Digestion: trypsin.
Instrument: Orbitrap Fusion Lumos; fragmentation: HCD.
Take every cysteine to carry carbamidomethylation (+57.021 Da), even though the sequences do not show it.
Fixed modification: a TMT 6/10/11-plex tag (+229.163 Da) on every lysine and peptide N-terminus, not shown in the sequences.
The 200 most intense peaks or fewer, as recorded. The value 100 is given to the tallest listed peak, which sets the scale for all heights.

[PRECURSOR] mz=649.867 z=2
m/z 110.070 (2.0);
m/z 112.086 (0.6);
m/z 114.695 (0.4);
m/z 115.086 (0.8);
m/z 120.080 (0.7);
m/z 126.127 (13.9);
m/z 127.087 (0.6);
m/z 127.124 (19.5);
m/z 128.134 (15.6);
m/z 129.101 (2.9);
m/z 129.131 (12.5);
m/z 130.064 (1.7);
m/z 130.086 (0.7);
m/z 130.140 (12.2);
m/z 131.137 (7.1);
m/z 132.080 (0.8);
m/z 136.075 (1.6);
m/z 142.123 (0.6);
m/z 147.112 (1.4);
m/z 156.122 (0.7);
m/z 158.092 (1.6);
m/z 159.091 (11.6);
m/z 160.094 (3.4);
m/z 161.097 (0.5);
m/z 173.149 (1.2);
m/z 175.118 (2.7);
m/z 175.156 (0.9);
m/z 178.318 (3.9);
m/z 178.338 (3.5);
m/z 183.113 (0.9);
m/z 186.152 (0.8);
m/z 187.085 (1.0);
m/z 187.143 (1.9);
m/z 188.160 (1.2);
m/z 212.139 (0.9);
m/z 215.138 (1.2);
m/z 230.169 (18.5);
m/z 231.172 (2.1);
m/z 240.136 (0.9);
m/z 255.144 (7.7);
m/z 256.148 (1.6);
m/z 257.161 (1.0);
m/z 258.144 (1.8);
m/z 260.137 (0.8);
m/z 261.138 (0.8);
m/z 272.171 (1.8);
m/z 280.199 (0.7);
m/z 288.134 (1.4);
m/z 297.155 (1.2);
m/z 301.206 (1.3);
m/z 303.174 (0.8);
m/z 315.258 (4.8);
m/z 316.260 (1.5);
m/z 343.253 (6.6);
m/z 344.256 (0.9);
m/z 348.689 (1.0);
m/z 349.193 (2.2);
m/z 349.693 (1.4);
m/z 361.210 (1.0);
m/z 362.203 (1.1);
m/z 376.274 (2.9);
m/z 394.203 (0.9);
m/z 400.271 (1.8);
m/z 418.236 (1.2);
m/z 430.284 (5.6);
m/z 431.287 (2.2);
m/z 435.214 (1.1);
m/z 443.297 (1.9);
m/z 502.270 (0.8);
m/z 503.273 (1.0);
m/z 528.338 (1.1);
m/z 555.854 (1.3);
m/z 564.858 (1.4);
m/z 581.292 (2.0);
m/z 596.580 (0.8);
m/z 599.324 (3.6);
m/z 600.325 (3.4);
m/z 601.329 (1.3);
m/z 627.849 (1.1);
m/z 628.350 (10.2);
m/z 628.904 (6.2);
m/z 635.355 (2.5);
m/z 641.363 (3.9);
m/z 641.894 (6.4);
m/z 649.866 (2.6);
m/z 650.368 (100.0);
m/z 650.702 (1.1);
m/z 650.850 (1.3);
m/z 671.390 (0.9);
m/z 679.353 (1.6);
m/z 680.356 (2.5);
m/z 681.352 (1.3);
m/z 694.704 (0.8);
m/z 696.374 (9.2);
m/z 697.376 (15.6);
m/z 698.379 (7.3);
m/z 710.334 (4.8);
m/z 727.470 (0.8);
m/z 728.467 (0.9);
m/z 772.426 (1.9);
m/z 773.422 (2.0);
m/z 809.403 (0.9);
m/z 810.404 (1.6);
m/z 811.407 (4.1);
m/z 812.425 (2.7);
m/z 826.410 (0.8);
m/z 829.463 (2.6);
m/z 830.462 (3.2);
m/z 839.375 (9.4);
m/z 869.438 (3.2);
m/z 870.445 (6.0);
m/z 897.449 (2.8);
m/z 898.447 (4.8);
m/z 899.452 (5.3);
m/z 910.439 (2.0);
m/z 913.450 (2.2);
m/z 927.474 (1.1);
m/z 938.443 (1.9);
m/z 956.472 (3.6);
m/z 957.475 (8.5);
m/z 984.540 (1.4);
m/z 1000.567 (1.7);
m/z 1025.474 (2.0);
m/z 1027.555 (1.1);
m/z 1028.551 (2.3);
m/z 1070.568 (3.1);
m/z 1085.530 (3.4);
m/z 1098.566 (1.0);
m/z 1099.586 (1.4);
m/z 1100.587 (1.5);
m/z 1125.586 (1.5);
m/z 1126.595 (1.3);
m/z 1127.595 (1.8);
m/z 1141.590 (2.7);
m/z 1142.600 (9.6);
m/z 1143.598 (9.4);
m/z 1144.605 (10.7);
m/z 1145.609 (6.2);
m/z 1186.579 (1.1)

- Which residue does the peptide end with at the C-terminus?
  R (arginine).

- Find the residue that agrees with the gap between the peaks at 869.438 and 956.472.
  Peak-to-peak difference 87.034; matches serine (S), residue mass 87.032.

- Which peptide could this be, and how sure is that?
  1. LSPSGTGPTPR: 99%

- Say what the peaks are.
  y1+ (175.118); y2+ (272.171); y9+ (869.438); y10+ (956.472); b1+ (343.253); b2+ (430.284); b5+ (671.390); b6+ (772.426); b7+ (829.463); b9+ (1027.555); y1-NH3+ (158.092); y2-NH3+ (255.144); a1+ (315.258); parent++ (649.866); imm. R-NH3 (112.086); cleaved tag (230.169); reporter ion (126.127); reporter ion (127.124); reporter ion (128.134); reporter ion (129.131); reporter ion (130.140); reporter ion (131.137); cleaved tag isotope (231.172); y2-NH3+ isotope (256.148); a1+ isotope (316.260); b1+ isotope (344.256); b2+ isotope (431.287)

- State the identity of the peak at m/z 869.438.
  The peak at m/z 869.438 comes from y9+, that is, the last 9 residues (PSGTGPTPR), charge 1+.

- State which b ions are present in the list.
  b1, b2, b5, b6, b7 and b9.

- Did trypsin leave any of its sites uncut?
  No, none.

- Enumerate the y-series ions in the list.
  y1, y2, y9 and y10.